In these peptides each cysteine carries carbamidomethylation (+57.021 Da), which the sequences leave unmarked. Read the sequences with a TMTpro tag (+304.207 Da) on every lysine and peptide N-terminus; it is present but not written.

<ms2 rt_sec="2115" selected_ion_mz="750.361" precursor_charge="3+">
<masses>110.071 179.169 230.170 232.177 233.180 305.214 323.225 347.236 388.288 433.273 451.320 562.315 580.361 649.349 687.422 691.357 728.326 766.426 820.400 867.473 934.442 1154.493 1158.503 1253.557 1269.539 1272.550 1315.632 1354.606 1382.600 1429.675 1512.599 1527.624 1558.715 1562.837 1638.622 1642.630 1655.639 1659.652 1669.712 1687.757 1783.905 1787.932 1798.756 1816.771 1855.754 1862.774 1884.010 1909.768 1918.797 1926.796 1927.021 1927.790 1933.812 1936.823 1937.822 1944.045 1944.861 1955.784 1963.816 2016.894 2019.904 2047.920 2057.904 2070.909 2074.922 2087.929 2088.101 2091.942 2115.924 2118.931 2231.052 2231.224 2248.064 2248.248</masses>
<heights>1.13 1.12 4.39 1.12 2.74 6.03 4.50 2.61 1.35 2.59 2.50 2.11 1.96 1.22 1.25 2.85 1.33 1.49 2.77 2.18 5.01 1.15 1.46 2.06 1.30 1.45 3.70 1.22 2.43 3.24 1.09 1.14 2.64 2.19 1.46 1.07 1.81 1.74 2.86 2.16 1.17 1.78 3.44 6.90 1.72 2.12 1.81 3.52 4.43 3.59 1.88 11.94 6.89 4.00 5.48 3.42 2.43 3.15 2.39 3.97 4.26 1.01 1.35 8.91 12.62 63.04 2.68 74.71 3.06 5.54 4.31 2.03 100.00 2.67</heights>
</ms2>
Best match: QEEENPAEETGEEK plus a sodium ion in place of a proton (+21.982 Da), site not determined
Confidence in the match: 0.40
Precursor neutral mass: 2248.061 Da
Assigned peaks: 305.214 cleaved tag; 433.273 b1; 451.320 y1; 562.315 b2; 580.361 y2; 691.357 b3; 766.426 y4; 820.400 b4; 867.473 y5; 934.442 b5; 1315.632 y9; 1354.606 a9; 1382.600 b9; 1429.675 y10; 1558.715 y11; 1669.712 b12; 1687.757 y12; 1798.756 b13

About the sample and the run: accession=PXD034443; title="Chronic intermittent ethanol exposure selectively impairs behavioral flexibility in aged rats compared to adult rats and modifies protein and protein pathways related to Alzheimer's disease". The sample is from Rattus norvegicus. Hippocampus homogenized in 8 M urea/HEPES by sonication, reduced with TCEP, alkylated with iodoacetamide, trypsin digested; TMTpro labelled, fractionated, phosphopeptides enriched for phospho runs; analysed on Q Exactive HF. Conditions of this sample: material: hippocampus; time: aged (70 weeks old at start); tmt mix: ethanol gavage and water gavage rats; fraction: 20. Digestion: trypsin. Spectrometer: Q Exactive HF.